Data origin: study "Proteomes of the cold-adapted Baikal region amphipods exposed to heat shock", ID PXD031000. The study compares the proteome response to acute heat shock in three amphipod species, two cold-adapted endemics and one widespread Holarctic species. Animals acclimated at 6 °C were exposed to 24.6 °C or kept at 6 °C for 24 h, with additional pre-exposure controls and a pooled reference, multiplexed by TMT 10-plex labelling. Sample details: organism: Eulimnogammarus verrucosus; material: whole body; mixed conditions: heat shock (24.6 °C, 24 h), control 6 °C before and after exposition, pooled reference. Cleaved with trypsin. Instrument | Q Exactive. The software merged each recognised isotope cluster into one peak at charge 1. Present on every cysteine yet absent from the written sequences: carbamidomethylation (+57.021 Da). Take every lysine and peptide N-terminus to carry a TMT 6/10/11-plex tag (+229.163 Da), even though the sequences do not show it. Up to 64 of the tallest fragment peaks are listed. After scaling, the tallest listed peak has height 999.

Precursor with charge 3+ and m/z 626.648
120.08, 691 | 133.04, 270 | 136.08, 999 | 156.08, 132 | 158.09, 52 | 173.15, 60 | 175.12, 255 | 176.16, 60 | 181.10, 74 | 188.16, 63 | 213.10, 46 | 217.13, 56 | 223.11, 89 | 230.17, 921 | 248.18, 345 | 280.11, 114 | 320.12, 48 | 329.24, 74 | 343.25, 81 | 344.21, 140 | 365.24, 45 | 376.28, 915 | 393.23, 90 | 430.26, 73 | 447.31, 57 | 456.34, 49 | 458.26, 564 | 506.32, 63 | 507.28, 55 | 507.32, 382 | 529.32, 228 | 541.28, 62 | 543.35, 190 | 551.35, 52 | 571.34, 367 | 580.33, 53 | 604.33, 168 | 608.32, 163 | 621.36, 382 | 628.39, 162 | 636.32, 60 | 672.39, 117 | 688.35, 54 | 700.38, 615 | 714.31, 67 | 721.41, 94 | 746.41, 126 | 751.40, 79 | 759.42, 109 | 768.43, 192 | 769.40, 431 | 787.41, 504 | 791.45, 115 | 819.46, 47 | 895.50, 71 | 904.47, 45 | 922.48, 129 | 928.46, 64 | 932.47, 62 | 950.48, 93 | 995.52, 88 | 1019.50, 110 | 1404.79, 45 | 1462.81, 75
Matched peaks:
* 120.08 = immonium F
* 133.04 = immonium C(cam)
* 136.08 = immonium Y
* 230.17 = intact tag
* 344.21 = b1
* 376.28 = y1
* 430.26 = a2
* 458.26 = b2
* 507.32 = y2
* 543.35 = a3
* 571.34 = b3
* 604.33 = y3-NH3
* 621.36 = y3
* 672.39 = a4
* 700.38 = b4
* 751.40 = y4-NH3
* 759.42 = a5
* 768.43 = y4
* 769.40 = b5-H2O
* 787.41 = b5
* 922.48 = a6
* 928.46 = y5
* 932.47 = b6-H2O
* 950.48 = b6
Candidate: NNLESYCFNMK (almost certain)
Modifications: only the fixed ones | Chemical formula: C76[13C]8H130N18[15N]2O24S2 | Calculated mass: 1876.9217 Da | Share of listed intensity explained: 70% | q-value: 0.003 | Measured neutral mass: 1876.922 Da